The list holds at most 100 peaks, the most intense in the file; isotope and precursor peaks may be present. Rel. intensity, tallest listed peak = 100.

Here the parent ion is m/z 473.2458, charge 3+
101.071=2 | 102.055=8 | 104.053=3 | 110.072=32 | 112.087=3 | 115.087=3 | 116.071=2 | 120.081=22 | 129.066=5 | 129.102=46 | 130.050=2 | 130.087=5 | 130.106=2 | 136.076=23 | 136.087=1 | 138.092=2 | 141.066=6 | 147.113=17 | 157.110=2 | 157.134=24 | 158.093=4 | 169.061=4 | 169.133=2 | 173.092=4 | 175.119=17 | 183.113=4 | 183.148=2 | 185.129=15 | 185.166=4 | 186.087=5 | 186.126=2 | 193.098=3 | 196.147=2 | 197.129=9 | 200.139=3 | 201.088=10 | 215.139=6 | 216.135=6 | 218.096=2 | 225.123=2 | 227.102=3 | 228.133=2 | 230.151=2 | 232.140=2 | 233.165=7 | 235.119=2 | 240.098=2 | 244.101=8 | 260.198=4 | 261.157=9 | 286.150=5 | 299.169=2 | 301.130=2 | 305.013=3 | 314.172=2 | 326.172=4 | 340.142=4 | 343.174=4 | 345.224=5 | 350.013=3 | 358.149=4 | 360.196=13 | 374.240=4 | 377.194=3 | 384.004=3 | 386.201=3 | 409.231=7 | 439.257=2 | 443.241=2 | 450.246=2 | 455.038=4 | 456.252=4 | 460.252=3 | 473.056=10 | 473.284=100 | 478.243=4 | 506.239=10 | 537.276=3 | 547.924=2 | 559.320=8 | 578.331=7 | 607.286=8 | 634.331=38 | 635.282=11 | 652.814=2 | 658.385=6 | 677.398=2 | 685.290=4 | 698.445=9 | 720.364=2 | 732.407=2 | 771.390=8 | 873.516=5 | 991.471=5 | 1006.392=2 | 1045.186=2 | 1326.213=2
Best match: IAELGYHPSFGAR (99%)
Elemental formula: C65H96N18O18 | Backbone bonds with an ion: 9 of 12 | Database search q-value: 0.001 | Neutral mass: 1416.716 Da
Fragment annotation:
175.119 y1
450.246 y4
537.276 y5
634.331 y6
771.390 y7
386.201 y7²⁺
991.471 y9
652.814 y12²⁺
185.129 b2
314.172 b3
157.110 y1-H2O
158.093 y1-NH3
286.150 y3-NH3
377.194 y7-H2O²⁺
157.134 a2
358.149 int. GYH
102.055 imm. E
110.072 imm. H
112.087 imm. R-NH3
120.081 imm. F
136.076 imm. Y

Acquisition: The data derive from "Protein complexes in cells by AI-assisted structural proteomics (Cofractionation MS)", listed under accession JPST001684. Species: Bacillus subtilis subsp. subtilis str. 168. Recorded for this sample: strain: 168. The proteins were cleaved with trypsin. Measured on Q Exactive.